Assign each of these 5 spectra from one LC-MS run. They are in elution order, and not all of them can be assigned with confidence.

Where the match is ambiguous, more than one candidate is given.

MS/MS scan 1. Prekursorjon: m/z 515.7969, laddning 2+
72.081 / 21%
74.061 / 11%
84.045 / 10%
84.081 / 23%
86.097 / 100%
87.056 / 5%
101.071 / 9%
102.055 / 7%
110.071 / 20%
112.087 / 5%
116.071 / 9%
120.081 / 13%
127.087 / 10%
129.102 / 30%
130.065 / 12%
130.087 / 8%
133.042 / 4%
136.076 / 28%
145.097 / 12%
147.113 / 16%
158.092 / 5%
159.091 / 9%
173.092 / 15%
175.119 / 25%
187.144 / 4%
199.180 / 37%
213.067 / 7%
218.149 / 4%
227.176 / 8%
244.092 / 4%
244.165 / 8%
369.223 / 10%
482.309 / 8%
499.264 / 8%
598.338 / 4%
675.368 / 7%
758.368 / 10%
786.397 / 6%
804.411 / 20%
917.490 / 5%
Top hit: LIEANETLK
ID confidence: leaning
Could also be: n/a
Fragment annotation: imm. T (74.061) | imm. E-H2O (84.045) | imm. K-NH3 (84.081) | imm. L/I (86.097) | imm. N (87.056) | imm. E (102.055) | y1-H2O (129.102) | y1-NH3 (130.087) | y1 (147.113) | a2 (199.180) | b2 (227.176) | y6 (675.368) | y7-H2O (786.397) | y7 (804.411) | y8 (917.490)

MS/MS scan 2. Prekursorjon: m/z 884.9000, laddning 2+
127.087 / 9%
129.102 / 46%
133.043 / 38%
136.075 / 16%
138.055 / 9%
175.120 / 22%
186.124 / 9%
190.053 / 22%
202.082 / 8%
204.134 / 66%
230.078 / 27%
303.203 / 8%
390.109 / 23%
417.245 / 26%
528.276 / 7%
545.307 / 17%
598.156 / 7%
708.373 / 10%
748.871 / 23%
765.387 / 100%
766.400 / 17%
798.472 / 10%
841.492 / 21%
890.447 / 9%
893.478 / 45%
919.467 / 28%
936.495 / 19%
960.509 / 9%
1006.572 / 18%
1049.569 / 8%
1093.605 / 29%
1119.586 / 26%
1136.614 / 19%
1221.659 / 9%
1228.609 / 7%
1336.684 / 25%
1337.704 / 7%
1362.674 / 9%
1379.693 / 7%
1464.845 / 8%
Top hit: no peptide assigned

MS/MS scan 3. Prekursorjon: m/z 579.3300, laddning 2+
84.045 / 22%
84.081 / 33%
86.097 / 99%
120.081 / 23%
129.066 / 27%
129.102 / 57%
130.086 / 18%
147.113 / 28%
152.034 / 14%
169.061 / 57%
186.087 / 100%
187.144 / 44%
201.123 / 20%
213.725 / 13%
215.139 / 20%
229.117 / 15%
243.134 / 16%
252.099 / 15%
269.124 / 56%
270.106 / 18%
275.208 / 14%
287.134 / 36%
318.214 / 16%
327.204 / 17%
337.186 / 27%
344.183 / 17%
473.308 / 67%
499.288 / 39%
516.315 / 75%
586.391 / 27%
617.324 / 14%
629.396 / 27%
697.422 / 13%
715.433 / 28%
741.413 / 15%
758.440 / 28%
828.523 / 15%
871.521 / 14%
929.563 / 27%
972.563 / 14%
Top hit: GQGSLPETLKK
ID confidence: fairly confident
Could also be: n/a
Modifications: none | Intensity explained: 42%
Fragment annotation: imm. E-H2O (84.045) | imm. K-NH3 (84.081) | imm. L/I (86.097) | y1-H2O (129.102) | y1-NH3 (130.086) | y1 (147.113) | b2-NH3 (169.061) | b2 (186.087) | y2 (275.208) | internal-ETL (344.183) | y6-H2O (697.422) | y6 (715.433) | y7 (828.523) | y9 (972.563)

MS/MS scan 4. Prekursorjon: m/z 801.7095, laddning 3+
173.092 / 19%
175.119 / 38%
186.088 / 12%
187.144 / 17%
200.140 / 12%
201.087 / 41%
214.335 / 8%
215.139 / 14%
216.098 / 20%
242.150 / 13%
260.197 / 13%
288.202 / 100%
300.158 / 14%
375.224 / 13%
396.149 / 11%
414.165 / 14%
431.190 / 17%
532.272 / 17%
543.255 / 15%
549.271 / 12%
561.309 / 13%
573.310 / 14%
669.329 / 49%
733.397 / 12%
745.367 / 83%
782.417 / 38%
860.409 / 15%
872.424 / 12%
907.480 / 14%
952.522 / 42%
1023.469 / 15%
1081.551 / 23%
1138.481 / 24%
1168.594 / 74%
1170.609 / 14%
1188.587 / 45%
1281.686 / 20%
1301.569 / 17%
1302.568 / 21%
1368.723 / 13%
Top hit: no peptide assigned
Part of the spectrum fits: SGTNALDNM[Oxidation]NSISEGIIHEDLR/3 at m/z 801.38, with y1 (175.119) | y2 (288.202) | b5 (431.190) | y4 (532.272) | y5 (669.329) | y6 (782.417) | y8 (952.522) | y10 (1168.594) | y11 (1281.686)

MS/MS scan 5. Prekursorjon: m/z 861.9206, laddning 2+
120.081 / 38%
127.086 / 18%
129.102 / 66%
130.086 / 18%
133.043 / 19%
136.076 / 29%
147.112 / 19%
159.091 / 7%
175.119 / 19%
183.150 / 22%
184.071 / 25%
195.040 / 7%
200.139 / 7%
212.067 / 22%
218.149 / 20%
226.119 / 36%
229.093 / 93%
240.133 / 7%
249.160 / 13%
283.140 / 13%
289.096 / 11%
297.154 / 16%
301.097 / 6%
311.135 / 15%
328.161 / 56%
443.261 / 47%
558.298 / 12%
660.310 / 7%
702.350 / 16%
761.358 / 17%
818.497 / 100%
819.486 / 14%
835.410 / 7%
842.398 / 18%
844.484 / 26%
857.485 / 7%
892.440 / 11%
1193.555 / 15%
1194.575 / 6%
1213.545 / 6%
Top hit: unknown

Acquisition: The sample was taken from Dreissena polymorpha. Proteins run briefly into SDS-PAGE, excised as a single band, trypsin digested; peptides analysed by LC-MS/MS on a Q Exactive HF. Protease for the digest: trypsin.